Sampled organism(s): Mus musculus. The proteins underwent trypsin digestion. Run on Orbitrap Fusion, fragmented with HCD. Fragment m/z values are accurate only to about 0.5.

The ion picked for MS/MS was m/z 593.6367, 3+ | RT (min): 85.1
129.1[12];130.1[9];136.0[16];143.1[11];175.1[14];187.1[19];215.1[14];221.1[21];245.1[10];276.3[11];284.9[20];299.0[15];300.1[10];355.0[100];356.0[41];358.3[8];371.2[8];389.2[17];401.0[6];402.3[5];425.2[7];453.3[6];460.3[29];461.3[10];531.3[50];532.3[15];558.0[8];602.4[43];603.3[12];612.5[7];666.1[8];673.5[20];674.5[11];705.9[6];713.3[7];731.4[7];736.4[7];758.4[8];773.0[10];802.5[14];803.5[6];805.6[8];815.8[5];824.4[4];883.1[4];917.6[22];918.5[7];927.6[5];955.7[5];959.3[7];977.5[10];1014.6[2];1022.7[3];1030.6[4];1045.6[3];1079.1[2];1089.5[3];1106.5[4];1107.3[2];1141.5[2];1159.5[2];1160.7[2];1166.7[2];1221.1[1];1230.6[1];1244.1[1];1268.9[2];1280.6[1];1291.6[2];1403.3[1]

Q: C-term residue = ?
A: Arginine, i.e. R.

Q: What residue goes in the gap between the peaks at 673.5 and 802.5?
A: The gap is 129.0, which matches glutamate (E), residue mass 129.0.

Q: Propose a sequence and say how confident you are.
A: LTSSVSCALDEAAAALTR
Assignment confidence: near certain

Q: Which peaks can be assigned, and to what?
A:
175.1	y1
215.1	b2
276.3	y2
389.2	b4 or y3
460.3	y4
461.3	y4 13C
531.3	y5
532.3	y5 13C
602.4	y6
603.3	y6 13C
673.5	y7
674.5	y7 13C
731.4	b8-H2O
802.5	y8
803.5	y8 13C
824.4	y17-H2O^2+
917.6	y9
918.5	y9 13C
977.5	b10
1030.6	y10
1106.5	b11
1107.3	b11 13C
1159.5	b12-H2O
1160.7	b12-H2O 13C
1230.6	b13-H2O
1291.6	y13

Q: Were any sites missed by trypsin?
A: No, none.